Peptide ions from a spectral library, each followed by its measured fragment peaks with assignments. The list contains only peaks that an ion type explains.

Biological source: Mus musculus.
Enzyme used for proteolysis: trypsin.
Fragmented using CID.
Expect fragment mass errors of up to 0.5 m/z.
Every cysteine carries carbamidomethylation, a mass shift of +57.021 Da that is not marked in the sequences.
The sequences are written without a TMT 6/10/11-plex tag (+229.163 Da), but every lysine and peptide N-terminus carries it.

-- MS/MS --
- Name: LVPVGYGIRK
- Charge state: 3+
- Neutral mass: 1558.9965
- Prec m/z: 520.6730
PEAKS
609.4 / 999 <y9 2+>
442.4 / 610 <b2>
343.2 / 498 <b1>
ID confidence: near certain, 99%

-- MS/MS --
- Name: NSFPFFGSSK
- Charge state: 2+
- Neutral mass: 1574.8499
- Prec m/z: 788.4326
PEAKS
1232.6 / 69 <y9>
1145.5 / 91 <y8>
1113.3 / 71 <b8>
998.6 / 999 <y7>
980.5 / 106 <y7-H2O>
969.4 / 81 <b6>
822.3 / 86 <b5>
779.7 / 801 <prec-H2O 2+>
607.3 / 203 <y4>
579.2 / 65 <b3 iso1>
578.2 / 483 <b3>
560.3 / 113 <b3-H2O>
550.3 / 297 <y3 or a3>
463.3 / 72 <y2>
431.3 / 245 <b2>
376.2 / 110 <y1>
344.3 / 145 <b1>
ID confidence: near certain, 99%

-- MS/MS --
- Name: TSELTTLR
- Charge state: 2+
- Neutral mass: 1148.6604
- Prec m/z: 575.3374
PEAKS
975.5 / 168 <b7>
957.3 / 138 <b7-H2O>
862.3 / 241 <b6>
819.3 / 165 <y7>
761.3 / 163 <b5>
743.2 / 41 <b5-H2O>
732.3 / 33 <y6>
660.1 / 131 <b4>
604.2 / 29 <y5 iso1>
603.2 / 266 <y5>
566.2 / 999 <prec-H2O 2+>
547.2 / 346 <b3>
519.2 / 36 <a3>
490.1 / 37 <y4>
418.2 / 32 <b2>
372.1 / 43 <y3-NH3>
331.2 / 66 <b1>
288.1 / 31 <y2>
271.1 / 58 <y2-NH3>
175.1 / 93 <y1>
ID confidence: near certain, 99%